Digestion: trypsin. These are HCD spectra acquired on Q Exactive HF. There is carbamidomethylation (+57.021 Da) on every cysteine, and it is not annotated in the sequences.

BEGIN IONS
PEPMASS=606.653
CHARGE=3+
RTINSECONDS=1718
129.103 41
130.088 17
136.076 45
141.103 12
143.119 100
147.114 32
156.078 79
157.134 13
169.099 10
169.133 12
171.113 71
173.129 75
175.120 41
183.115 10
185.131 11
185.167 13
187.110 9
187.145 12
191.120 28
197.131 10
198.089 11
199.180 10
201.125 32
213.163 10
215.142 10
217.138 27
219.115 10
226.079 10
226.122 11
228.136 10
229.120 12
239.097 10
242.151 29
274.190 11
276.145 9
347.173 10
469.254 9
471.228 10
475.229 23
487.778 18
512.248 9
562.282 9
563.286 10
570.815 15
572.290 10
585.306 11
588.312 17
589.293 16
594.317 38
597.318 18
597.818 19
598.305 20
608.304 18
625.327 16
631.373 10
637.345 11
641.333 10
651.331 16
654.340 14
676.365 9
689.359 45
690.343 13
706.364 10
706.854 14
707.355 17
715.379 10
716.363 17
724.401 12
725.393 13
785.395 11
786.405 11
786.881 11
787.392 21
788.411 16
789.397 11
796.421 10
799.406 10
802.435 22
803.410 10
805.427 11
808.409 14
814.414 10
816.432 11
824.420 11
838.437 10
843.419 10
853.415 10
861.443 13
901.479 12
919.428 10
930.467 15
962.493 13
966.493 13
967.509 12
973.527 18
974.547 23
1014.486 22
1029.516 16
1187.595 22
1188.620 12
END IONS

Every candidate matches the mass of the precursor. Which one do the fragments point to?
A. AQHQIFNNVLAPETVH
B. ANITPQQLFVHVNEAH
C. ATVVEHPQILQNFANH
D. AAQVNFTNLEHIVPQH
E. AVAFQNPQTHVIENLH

E.

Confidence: very high
Explained peaks:
156.08  y1
512.25  y4
625.33  y5
724.40  y6
861.44  y7
962.49  y8
1187.60  y10
594.32  y10^2+
651.33  y11^2+
824.42  y14^2+
171.11  b2
242.15  b3
597.32  b11^2+
608.30  y5-NH3
585.31  y10-H2O^2+
706.36  y12-H2O^2+
706.85  y12-NH3^2+
838.44  b8-H2O
588.31  b11-H2O^2+
143.12  a2
347.17  int. AFQ
597.82  b11^2+ M+1
707.36  y12-NH3^2+ M+1